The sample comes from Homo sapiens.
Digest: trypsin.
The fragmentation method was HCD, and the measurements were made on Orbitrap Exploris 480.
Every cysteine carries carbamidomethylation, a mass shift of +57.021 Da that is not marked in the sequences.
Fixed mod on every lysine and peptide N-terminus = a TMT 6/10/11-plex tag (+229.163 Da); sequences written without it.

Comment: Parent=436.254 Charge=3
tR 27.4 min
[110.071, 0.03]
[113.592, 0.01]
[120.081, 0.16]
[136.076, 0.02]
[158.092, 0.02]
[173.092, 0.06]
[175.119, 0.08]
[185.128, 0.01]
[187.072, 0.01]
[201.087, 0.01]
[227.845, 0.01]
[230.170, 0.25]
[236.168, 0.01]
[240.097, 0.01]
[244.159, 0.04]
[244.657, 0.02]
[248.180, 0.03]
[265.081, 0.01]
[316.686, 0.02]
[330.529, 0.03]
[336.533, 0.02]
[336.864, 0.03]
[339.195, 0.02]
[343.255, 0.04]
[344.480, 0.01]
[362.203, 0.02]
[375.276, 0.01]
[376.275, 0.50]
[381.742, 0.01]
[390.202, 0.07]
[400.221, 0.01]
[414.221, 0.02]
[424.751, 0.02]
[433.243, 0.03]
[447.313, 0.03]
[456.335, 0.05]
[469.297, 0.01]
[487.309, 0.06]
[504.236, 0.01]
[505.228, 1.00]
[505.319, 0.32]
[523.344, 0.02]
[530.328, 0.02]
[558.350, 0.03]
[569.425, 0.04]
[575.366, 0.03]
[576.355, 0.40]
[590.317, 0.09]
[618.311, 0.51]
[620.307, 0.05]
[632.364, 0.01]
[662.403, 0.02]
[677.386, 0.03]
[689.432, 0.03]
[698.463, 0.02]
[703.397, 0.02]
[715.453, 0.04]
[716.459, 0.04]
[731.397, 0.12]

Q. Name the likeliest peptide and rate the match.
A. CN[Deamidated]LLAEK
Probability correct: 99%

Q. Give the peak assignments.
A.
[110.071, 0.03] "n/a"
[113.592, 0.01] "n/a"
[120.081, 0.16] "n/a"
[136.076, 0.02] "n/a"
[158.092, 0.02] "n/a"
[173.092, 0.06] "internal-AE-CO"
[175.119, 0.08] "n/a"
[185.128, 0.01] "internal-LA"
[187.072, 0.01] "n/a"
[201.087, 0.01] "internal-AE"
[227.845, 0.01] "n/a"
[230.170, 0.25] "tag ion"
[236.168, 0.01] "n/a"
[240.097, 0.01] "n/a"
[244.159, 0.04] "y(2)-H2O 2+"
[244.657, 0.02] "n/a"
[248.180, 0.03] "n/a"
[265.081, 0.01] "n/a"
[316.686, 0.02] "n/a"
[330.529, 0.03] "n/a"
[336.533, 0.02] "n/a"
[336.864, 0.03] "n/a"
[339.195, 0.02] "n/a"
[343.255, 0.04] "n/a"
[344.480, 0.01] "n/a"
[362.203, 0.02] "a(1)"
[375.276, 0.01] "n/a"
[376.275, 0.50] "y(1)"
[381.742, 0.01] "n/a"
[390.202, 0.07] "b(1)"
[400.221, 0.01] "n/a"
[414.221, 0.02] "n/a"
[424.751, 0.02] "n/a"
[433.243, 0.03] "n/a"
[447.313, 0.03] "n/a"
[456.335, 0.05] "n/a"
[469.297, 0.01] "n/a"
[487.309, 0.06] "y(2)-H2O"
[504.236, 0.01] "n/a"
[505.228, 1.00] "b(2)"
[505.319, 0.32] "y(2)"
[523.344, 0.02] "n/a"
[530.328, 0.02] "n/a"
[558.350, 0.03] "y(3)-H2O"
[569.425, 0.04] "n/a"
[575.366, 0.03] "n/a"
[576.355, 0.40] "y(3)"
[590.317, 0.09] "a(3)"
[618.311, 0.51] "b(3)"
[620.307, 0.05] "n/a"
[632.364, 0.01] "n/a"
[662.403, 0.02] "n/a"
[677.386, 0.03] "n/a"
[689.432, 0.03] "n/a"
[698.463, 0.02] "n/a"
[703.397, 0.02] "a(4)"
[715.453, 0.04] "n/a"
[716.459, 0.04] "n/a"
[731.397, 0.12] "b(4)"

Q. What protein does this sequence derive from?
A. Alpha-2-HS-glycoprotein (AHSG, P02765), residues 219 to 225; number of other genes with the same peptide: 1.

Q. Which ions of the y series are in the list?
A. y1, y2 and y3.

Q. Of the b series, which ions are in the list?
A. b1, b2, b3 and b4.

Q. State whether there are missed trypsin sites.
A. It has none.